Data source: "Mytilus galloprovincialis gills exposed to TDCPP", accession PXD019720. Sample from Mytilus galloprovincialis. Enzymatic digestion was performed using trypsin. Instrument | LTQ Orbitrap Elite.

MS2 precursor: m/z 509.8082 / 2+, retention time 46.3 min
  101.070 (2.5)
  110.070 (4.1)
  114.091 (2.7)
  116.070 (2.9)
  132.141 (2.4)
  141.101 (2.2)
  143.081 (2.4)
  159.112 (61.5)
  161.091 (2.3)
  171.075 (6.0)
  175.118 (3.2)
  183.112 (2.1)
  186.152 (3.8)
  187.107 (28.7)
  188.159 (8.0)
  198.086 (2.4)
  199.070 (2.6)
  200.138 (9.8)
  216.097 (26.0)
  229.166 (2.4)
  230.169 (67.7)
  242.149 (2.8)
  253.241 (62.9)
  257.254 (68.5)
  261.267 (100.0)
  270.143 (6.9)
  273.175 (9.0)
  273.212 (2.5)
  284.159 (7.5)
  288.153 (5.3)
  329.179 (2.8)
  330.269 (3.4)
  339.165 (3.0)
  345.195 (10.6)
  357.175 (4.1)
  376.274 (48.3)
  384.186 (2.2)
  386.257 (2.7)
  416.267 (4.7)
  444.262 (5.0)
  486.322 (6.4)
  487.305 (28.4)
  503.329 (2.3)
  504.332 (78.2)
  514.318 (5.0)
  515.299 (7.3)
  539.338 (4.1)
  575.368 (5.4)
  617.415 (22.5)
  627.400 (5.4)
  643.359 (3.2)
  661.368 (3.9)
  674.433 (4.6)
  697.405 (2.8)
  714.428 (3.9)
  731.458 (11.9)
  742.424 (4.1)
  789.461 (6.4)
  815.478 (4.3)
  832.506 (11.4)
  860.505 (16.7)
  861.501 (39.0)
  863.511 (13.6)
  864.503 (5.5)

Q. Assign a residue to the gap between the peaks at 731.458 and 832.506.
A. Gap: 101.048 | Match: threonine (T) | Residue mass: 101.048

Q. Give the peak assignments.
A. {"376.274": "y_1 +K[TMT6plex]", "504.332": "y_2 +Q", "617.415": "y_3 +I", "731.458": "y_4 +N", "832.506": "y_5 +T", "187.107": "b_2 +SV", "288.153": "b_3 +T", "486.322": "y_2-18", "487.305": "y_2-17", "714.428": "y_4-17", "815.478": "y_5-17", "270.143": "b_3-18", "384.186": "b_4-18", "159.112": "a_2", "329.179": "internal-TNI", "101.070": "immonium Q", "230.169": "whole tag"}

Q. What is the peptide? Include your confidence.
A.
* SVTNIQK[TMT6plex] (confident, 98%)

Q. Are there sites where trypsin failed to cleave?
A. None.

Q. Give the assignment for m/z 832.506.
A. The peak at m/z 832.506 belongs to y_5, i.e. the last 5 residues (TNIQK), charge 1+.